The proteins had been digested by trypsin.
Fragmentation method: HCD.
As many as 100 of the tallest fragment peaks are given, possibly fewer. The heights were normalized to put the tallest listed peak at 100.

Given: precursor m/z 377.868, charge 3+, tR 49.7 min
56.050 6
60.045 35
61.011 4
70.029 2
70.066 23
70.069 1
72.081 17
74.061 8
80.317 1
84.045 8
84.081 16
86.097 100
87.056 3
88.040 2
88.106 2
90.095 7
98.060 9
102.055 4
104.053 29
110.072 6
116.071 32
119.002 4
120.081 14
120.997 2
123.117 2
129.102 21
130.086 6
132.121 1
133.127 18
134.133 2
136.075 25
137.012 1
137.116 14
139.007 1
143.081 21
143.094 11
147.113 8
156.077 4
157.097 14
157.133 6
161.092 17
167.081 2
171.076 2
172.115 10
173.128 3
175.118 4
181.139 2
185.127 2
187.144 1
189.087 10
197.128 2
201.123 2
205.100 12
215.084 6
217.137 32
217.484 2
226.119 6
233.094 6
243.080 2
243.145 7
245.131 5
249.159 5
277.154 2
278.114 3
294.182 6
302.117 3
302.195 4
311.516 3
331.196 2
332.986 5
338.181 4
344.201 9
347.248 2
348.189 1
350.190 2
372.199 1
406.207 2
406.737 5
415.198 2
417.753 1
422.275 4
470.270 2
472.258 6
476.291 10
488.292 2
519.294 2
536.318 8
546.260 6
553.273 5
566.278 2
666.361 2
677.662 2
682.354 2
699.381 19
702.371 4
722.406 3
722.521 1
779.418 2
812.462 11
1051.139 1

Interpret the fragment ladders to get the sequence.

Precursor m/z 377.868 at 3+ works out to 1130.582 Da neutral mass.

y fragments, read from the C-terminus, starting with one water and one proton (19.018):
y1 147.113: +128.095 = K
y2 294.182: +147.069 = F
y3 422.275: +128.093 = K
y4 536.318: +114.043 = N
y5 699.381: +163.063 = Y
y6 812.462: +113.081 = L/I
From the last y ion up to MH+: 319.13 = a gap of unknown composition

Reading, N- to C-terminus: {319.13}LYNKFK (unresolved stretches are given as masses). L = Leu or Ile.

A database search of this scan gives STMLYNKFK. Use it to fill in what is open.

Gap 319.13 -> STM (319.120)
Calculated mass 1130.579 Da; observed 1130.582 Da.

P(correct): 99%
Interpreted peaks: 147.113 -> y1, 74.061 -> y1²⁺, 294.182 -> y2, 422.275 -> y3, 536.318 -> y4, 699.381 -> y5, 350.190 -> y5²⁺, 812.462 -> y6, 406.737 -> y6²⁺, 472.258 -> y7²⁺, 189.087 -> b2, 129.102 -> y1-H2O, 130.086 -> y1-NH3, 277.154 -> y2-NH3, 519.294 -> y4-NH3, 682.354 -> y5-NH3, 171.076 -> b2-H2O, 302.117 -> b3-H2O, 415.198 -> b4-H2O, 60.045 -> a1, 161.092 -> a2, 205.100 -> TM-CO internal, 215.084 -> TM-H2O internal, 217.137 -> ML-CO internal, 233.094 -> TM internal, 243.145 -> NK internal, 245.131 -> ML internal, 278.114 -> YN internal, 406.207 -> YNK internal, 553.273 -> YNKF internal, 84.081 -> imm(K-NH3), 86.097 -> imm(L/I), 87.056 -> imm(N), 104.053 -> imm(M), 120.081 -> imm(F), 136.075 -> imm(Y)